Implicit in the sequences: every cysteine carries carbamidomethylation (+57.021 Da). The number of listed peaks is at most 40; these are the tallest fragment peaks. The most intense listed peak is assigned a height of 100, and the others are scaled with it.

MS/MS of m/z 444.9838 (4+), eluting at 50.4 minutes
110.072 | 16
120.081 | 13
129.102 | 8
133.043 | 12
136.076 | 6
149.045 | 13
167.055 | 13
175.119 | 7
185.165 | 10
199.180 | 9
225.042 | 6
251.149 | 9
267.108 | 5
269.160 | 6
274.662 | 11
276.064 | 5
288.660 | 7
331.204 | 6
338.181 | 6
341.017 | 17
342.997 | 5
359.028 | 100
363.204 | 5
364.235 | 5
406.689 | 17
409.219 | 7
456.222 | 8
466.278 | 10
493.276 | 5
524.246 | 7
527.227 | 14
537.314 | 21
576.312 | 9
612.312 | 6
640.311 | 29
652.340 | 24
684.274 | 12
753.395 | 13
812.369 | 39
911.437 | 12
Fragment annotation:
m/z 110.072: imm(H)
m/z 129.102: y1-H2O
m/z 133.043: imm(C(cam))
m/z 136.076: imm(Y)
m/z 199.180: a2
m/z 251.149: int(LH)
m/z 267.108: int(HE)
m/z 269.160: y4^2+
m/z 276.064: int(CD)
m/z 364.235: b3
m/z 406.689: y6^2+
m/z 456.222: y7^2+
m/z 466.278: y3
m/z 493.276: b4
m/z 527.227: int(LHEM[Oxidation])
m/z 537.314: y4
m/z 576.312: b5-CH4SO
m/z 612.312: a5
m/z 640.311: b5
m/z 652.340: y5
m/z 753.395: b6
m/z 812.369: y6
m/z 911.437: y7
Rank 1: LLHEM[Oxidation]ILVCDAYRK 99%
Modified residues: oxidation on M5 | Molecular formula: C78H129N21O22S2 | Theoretical neutral mass: 1775.9062 Da | Error: -0.1 ppm | Cleavages seen: 9 of 13 | Protein match: Coatomer subunit beta (COPB1, P53618) | Residues: 94-107 | Taxon: Homo sapiens | Precursor neutral mass: 1775.906 Da | Stretches of unproven order: L1-H3, Y12-K14

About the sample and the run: Sample source (organism): Homo sapiens. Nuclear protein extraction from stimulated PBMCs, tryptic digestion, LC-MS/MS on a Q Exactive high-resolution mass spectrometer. Experimental condition: material: peripheral blood mononuclear cells; treatment: inflammatory stimulation; extract: nuclear proteins; method: Q Exactive LC-MS/MS. Proteins were subjected to digestion with trypsin. Peptide fragmentation: HCD.